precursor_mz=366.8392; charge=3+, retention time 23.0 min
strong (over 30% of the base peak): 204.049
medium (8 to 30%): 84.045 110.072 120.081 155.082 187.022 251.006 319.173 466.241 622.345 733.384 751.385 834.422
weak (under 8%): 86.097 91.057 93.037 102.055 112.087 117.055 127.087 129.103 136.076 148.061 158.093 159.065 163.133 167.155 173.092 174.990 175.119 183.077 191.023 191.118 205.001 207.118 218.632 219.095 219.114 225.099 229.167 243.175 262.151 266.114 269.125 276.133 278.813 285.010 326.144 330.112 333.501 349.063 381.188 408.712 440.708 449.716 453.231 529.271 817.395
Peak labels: 175.119 [y1], 262.151 [y2], 319.173 [y3], 466.241 [y4], 622.345 [y5], 751.385 [y6], 449.716 [y7 2+], 158.093 [y1-NH3], 834.422 [y7-CH4SO], 440.708 [y7-H2O 2+], 183.077 [b2-H2O], 330.112 [b3-H2O], 102.055 [a1], 173.092 [a2], 84.045 [imm. E-H2O], 112.087 [imm. R-NH3], 120.081 [imm. F]
Rank 1: EAM(ox)ERFGSR
Match probability: 0.99
PTMs: oxidation on M3
Chemical formula: C44H71N15O16S
Error: +3.1 ppm
Cleavages seen: 7 of 8
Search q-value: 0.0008
Organism: Homo sapiens
Neutral mass: 1097.496 Da
Order not fixed by the main ion series: E1-A2

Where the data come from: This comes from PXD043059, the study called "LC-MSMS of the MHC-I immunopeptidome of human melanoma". Sample species: Homo sapiens. Sample details: extract: MHC class I immunoprecipitated peptides. Measurement was carried out with no protease digestion. For these measurements the instrument was orbitrap.